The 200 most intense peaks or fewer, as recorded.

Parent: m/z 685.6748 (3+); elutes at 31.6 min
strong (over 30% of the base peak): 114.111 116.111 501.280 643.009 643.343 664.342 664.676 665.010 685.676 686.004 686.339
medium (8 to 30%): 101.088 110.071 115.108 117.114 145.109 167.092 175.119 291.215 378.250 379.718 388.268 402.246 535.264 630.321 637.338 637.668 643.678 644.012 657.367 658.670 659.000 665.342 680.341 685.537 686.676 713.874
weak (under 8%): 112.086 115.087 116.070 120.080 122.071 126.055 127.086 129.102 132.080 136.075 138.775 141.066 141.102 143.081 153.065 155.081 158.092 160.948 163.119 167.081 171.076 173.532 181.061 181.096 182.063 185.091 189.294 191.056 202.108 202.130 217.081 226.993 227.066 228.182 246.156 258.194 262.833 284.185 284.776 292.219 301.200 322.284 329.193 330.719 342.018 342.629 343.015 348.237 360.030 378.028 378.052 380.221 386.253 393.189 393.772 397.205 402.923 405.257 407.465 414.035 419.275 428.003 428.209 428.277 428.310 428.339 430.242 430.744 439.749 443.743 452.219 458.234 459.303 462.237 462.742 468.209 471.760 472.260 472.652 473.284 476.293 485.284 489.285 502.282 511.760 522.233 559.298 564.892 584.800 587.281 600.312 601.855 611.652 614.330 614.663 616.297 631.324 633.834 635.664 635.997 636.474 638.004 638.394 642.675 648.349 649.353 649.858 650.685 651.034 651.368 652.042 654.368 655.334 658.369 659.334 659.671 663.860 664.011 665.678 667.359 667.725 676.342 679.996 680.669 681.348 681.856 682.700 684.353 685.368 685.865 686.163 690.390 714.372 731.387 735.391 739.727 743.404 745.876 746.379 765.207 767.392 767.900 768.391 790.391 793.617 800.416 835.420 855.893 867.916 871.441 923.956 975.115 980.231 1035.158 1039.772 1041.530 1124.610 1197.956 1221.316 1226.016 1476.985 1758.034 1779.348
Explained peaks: 664.676 -> precursor-CH4SO^3 iso1, 664.342 -> precursor-CH4SO^3, 116.111 -> reporter ion, 665.010 -> precursor-CH4SO^3 iso2, 686.004 -> precursor^3 iso1, 114.111 -> reporter ion, 501.280 -> b3, 686.339 -> precursor^3 iso2, 685.676 -> precursor^3, 115.108 -> reporter ion, 117.114 -> reporter ion, 665.342 -> precursor-CH4SO^3 iso3, 145.109 -> tag ion, 175.119 -> y1, 630.321 -> b4, 686.676 -> precursor^3 iso3, 158.092 -> y1-NH3, 329.193 -> y3-CH4SO, 502.282 -> b3 iso1, 458.234 -> y4-CH4SO, 631.324 -> b4 iso1, 767.900 -> b10^2 iso1, 743.404 -> b5, 587.281 -> y5-CH4SO, 112.086 -> R-NH3 immonium, 386.253 -> b2, 679.996 -> precursor-NH3^3, 246.156 -> y2, 522.233 -> y4, 767.392 -> b10^2, 393.189 -> y3, 258.194 -> b1, 473.284 -> a3, 462.237 -> y6^2, 430.242 -> y6-CH4SO^2
Rank 1: [iTRAQ4plex]-LQDEIQNM[Oxidation]K[iTRAQ4plex]EEM[Oxidation]AR
Conf.: firm
Molecular formula: C78[13C]6H143N23[15N]2O30S2
Backbone bonds with an ion: 10 of 13
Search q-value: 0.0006
Organism: Homo sapiens
Order not fixed by the main ion series: Q6-M8, K9-E10

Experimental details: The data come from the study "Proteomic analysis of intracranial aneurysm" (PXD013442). The sample material stems from Homo sapiens. Digestion of the proteins employed trypsin. Acquired on LTQ Orbitrap with HCD.